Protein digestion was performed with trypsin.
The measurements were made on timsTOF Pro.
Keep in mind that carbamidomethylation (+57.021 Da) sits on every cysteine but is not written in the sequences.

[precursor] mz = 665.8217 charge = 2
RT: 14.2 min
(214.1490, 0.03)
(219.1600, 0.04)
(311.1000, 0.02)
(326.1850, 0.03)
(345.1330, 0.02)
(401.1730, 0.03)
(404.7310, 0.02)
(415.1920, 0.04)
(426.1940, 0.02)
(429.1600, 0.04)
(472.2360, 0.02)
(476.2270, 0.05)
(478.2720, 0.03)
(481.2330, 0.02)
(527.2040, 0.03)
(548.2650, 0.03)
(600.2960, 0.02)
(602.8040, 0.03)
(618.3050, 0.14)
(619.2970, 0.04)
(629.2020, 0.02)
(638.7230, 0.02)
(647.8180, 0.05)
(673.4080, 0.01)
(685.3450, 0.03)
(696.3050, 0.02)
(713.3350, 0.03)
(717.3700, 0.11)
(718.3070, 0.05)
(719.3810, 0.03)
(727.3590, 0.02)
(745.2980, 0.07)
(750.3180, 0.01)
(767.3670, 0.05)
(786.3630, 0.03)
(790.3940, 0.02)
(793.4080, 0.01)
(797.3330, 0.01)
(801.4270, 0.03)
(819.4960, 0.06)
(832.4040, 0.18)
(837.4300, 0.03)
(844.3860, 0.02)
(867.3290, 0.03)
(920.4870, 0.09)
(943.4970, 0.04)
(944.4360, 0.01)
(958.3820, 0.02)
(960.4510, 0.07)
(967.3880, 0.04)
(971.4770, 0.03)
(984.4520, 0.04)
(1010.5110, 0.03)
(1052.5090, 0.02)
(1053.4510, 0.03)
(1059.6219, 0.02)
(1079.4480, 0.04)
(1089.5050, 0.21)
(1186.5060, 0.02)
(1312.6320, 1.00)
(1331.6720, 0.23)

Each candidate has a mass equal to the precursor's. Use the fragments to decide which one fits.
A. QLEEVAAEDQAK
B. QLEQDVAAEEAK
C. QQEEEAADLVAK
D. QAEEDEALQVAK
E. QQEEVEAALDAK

B, i.e. QLEQDVAAEEAK. The counts of b and y ions that match are 2 for A, 8 for B, 0 for C, 0 for D and 1 for E.

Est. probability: 0.99
Annotation: 1089.5050 [y10], 832.4040 [y8], 618.3050 [y6], 717.3700 [y7], 960.4510 [y9], 476.2270 [y4], 767.3670 [b7-NH3], 984.4520 [b9], 685.3450 [a6], 214.1490 [a2], 713.3350 [b6], 600.2960 [y6-H2O], 481.2330 [b4-H2O], 696.3050 [b6-NH3]